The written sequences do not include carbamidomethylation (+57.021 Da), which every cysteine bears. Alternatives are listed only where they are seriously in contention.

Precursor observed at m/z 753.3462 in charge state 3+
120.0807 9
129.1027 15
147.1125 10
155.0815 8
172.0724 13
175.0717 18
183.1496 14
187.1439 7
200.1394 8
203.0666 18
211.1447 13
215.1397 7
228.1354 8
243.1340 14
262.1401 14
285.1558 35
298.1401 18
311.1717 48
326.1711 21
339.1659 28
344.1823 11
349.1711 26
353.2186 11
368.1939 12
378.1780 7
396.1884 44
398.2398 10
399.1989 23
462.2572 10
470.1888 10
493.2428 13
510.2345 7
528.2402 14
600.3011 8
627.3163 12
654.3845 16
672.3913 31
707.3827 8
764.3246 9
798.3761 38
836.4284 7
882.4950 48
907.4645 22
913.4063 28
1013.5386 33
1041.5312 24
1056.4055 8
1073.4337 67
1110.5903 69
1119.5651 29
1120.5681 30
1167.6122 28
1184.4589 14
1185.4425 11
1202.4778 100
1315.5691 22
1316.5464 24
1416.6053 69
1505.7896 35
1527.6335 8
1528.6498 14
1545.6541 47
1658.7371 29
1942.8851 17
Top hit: DSLGNLIETIECN[+0.9840]GNVEHDK
Probability: 98%
Mods: deamidation on N13
Theoretical neutral mass: 2257.0169 Da
Explained intensity: 55%
Bonds covered: 15 of 19
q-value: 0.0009
Species: Trichoplusia ni
Precursor neutral mass: 2257.017 Da
Order not fixed by the main ion series: D1-S2, G4-L6, G14-N15
Peak identities:
120.0807 9 unassigned
129.1027 15 y1-H2O
147.1125 10 y1
155.0815 8 unassigned
172.0724 13 int. GN
175.0717 18 a2
183.1496 14 unassigned
187.1439 7 int. TI-CO
200.1394 8 int. NL-CO
203.0666 18 b2
211.1447 13 unassigned
215.1397 7 int. TI
228.1354 8 int. NL
243.1340 14 int. IE
262.1401 14 y2
285.1558 35 int. LGN
298.1401 18 b3-H2O
311.1717 48 unassigned
326.1711 21 int. IET-H2O
339.1659 28 unassigned
344.1823 11 int. IET
349.1711 26 unassigned
353.2186 11 unassigned
368.1939 12 unassigned
378.1780 7 unassigned
396.1884 44 unassigned
398.2398 10 int. LGNL
399.1989 23 y3
462.2572 10 unassigned
470.1888 10 b5-NH3
493.2428 13 unassigned
510.2345 7 y4-H2O
528.2402 14 y4
600.3011 8 b6
627.3163 12 y5
654.3845 16 unassigned
672.3913 31 unassigned
707.3827 8 unassigned
764.3246 9 y13-H2O(2+)
798.3761 38 y7
836.4284 7 unassigned
882.4950 48 unassigned
907.4645 22 unassigned
913.4063 28 y8
1013.5386 33 unassigned
1041.5312 24 unassigned
1056.4055 8 y9-NH3
1073.4337 67 y9
1110.5903 69 unassigned
1119.5651 29 unassigned
1120.5681 30 unassigned
1167.6122 28 unassigned
1184.4589 14 y10-H2O
1185.4425 11 y10-NH3
1202.4778 100 y10
1315.5691 22 y11
1316.5464 24 unassigned
1416.6053 69 y12
1505.7896 35 unassigned
1527.6335 8 y13-H2O
1528.6498 14 y13-H2O+i
1545.6541 47 y13
1658.7371 29 y14
1942.8851 17 y17

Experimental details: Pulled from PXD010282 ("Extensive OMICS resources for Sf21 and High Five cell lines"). Species listed for the study: Spodoptera frugiperda and Trichoplusia ni. Sample conditions: strain: High Five; material: cells; extract: tryptic peptides, high pH reversed-phase prefractionated; method: MaxQuant Andromeda peak list, HCD FTMS. Digestion protease: trypsin. These are deconvoluted peaks, so an ion of higher charge, the precursor included, can appear at its 1+ m/z.